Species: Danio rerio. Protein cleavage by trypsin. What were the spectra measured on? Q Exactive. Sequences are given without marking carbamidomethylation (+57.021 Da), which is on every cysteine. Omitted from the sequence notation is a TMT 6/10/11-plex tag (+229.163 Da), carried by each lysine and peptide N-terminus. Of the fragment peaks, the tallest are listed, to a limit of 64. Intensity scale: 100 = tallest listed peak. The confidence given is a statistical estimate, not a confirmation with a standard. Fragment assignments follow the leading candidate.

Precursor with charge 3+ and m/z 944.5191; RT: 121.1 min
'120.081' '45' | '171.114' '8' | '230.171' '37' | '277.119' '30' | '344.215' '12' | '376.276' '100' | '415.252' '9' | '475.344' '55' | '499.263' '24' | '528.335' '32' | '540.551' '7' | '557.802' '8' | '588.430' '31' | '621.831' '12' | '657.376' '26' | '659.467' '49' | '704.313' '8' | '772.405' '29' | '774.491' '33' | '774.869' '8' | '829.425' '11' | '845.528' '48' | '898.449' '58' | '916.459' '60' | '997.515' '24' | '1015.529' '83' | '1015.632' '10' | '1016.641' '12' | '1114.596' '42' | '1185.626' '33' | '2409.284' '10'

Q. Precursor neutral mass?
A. That works out to 2830.535 Da: (m/z − 1.00728) × 3.

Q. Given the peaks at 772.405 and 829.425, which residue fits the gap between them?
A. The step is 57.020; glycine (G) has residue mass 57.021 and matches it.

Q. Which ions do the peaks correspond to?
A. y1 (376.276); y2 (475.344); y3 (588.430); y4 (659.467); y5 (774.491); y6 (845.528); y8 (1015.632); b1 (344.215); b2 (415.252); b3 (528.335); b4 (657.376); b5 (772.405); b6 (829.425); b7 (916.459); b8 (1015.529); b9 (1114.596); b10 (1185.626); b7-H2O (898.449); b8-H2O (997.515); VA internal (171.114); FE internal (277.119); Imm-F (120.081); tag ion (230.171); y8 isotope (1016.641)

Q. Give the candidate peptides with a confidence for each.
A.
1. NAIEDGSVVAGAGAFEVAVADALVK (prob. 99%)